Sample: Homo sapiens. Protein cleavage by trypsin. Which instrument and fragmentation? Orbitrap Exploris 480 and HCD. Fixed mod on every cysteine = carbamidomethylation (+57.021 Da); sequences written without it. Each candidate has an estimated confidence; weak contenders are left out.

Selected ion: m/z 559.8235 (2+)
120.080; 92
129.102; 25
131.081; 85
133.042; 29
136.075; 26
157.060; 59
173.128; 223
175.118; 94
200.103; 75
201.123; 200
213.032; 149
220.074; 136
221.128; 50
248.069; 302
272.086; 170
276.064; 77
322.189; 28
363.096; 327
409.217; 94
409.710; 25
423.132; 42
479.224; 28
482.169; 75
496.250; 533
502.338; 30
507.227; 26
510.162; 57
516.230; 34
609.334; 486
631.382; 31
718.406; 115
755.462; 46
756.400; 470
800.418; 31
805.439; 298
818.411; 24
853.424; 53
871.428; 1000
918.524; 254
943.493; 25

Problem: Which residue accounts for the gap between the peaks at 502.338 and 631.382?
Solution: The gap comes to 129.044. The residue that fits is glutamate (E), residue mass 129.043.

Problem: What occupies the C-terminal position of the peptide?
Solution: Arginine [R].

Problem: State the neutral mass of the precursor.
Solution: 1117.632 Da [(m/z − 1.00728) × 2].

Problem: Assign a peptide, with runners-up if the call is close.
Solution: SLLSSETILR
Match confidence: 99%

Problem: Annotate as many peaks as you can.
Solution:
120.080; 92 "none"
129.102; 25 "none"
131.081; 85 "none"
133.042; 29 "none"
136.075; 26 "none"
157.060; 59 "none"
173.128; 223 "a(2)"
175.118; 94 "y(1)"
200.103; 75 "none"
201.123; 200 "b(2)"
213.032; 149 "none"
220.074; 136 "none"
221.128; 50 "none"
248.069; 302 "none"
272.086; 170 "none"
276.064; 77 "none"
322.189; 28 "none"
363.096; 327 "none"
409.217; 94 "none"
409.710; 25 "none"
423.132; 42 "none"
479.224; 28 "none"
482.169; 75 "none"
496.250; 533 "none"
502.338; 30 "y(4)"
507.227; 26 "none"
510.162; 57 "none"
516.230; 34 "none"
609.334; 486 "none"
631.382; 31 "y(5)"
718.406; 115 "y(6)"
755.462; 46 "none"
756.400; 470 "none"
800.418; 31 "none"
805.439; 298 "y(7)"
818.411; 24 "none"
853.424; 53 "none"
871.428; 1000 "none"
918.524; 254 "y(8)"
943.493; 25 "none"

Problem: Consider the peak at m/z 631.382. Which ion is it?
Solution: At m/z 631.382 the ion is y(5), which denotes the last 5 residues (ETILR), charge 1+.

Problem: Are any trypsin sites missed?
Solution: None.

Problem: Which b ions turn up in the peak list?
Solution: b2.